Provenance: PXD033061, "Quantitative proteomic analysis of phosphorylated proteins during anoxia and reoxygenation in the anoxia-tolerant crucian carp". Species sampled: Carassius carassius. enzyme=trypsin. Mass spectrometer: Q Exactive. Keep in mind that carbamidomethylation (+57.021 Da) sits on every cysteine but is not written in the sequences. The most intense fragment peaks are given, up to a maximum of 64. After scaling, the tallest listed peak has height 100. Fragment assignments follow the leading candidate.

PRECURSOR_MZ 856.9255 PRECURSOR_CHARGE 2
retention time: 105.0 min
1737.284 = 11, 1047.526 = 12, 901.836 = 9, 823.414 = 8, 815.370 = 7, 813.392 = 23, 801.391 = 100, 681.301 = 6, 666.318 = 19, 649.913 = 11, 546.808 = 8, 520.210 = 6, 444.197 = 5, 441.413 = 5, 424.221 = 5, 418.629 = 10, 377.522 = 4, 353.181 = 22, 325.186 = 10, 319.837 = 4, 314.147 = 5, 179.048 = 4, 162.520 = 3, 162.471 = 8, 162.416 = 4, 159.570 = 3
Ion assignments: 801.391 [y(7)] | 1047.526 [y(9)] | 353.181 [b(4)] | 424.221 [b(5)] | 666.318 [b(7)] | 813.392 [b(8)] | 325.186 [a(4)] | 314.147 [int. ANQ]
Best hit: [-17.0265]-QAAVANQFVPMNTNPK [probable, 90%]
Molecular formula: C75H117N21O23S
Calculated mass: 1711.8352 Da
Share of listed intensity explained: 63%
Neutral mass: 1711.836 Da
Residues whose order the peaks leave open: Q1-V4, N6-Q7, P10-K16